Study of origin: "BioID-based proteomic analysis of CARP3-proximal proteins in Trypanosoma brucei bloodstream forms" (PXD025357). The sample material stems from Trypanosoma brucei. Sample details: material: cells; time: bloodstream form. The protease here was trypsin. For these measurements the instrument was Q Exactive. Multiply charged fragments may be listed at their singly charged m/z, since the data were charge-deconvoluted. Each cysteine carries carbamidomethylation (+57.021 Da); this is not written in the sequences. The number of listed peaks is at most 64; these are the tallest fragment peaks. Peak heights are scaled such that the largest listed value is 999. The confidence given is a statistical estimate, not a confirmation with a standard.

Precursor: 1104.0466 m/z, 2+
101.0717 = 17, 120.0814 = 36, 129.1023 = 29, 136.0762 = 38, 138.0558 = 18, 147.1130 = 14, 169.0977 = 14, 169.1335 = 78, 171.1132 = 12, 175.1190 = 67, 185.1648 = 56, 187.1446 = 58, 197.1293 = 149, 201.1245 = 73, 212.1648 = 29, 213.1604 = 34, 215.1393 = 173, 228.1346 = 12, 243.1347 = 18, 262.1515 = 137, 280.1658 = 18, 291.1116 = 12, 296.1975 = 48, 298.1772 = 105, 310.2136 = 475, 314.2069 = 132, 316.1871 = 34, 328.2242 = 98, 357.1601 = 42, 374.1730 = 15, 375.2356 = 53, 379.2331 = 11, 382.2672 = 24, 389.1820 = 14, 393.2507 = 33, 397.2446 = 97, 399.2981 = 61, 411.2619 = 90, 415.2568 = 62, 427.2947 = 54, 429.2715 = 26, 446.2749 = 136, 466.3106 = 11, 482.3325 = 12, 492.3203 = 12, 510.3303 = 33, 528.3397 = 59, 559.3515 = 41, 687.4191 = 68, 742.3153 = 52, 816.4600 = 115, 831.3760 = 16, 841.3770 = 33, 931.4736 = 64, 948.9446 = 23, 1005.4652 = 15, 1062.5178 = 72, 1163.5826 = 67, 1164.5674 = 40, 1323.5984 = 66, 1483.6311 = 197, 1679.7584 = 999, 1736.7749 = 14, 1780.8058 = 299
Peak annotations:
y1 175.1190
y2 262.1515
y3 375.2356
y4 446.2749
y5 559.3515
y6 687.4191
y7 816.4600
y8 931.4736
y9 1062.5178
y10 1163.5826
y11 1323.5984
y12 1483.6311
y12^2 742.3153
y14 1679.7584
y15 1780.8058
b2 215.1393
b3 328.2242
b4 427.2947
b5 528.3397
y14-H2O^2 831.3760
b2-H2O 197.1293
b3-H2O 310.2136
b5-H2O 510.3303
a2 187.1446
a4 399.2981
internal LV-CO 185.1648
internal VT 201.1245
internal LV 213.1604
internal VTP-H2O 280.1658
internal TLV-H2O 296.1975
internal VTP 298.1772
internal TLV 314.2069
internal PVC 357.1601
internal VTPV 397.2446
internal LVTP 411.2619
internal TLVT 415.2568
immonium Q 101.0717
Leading candidate: LTLVTPVCCTMDEQIAISR
Estimated probability: 99%
Bonds covered: 16 of 18; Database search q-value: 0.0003; Taxon: Trypanosoma brucei; Measured neutral mass: 2206.079 Da; Stretches of unproven order: L1-T2, P6-V7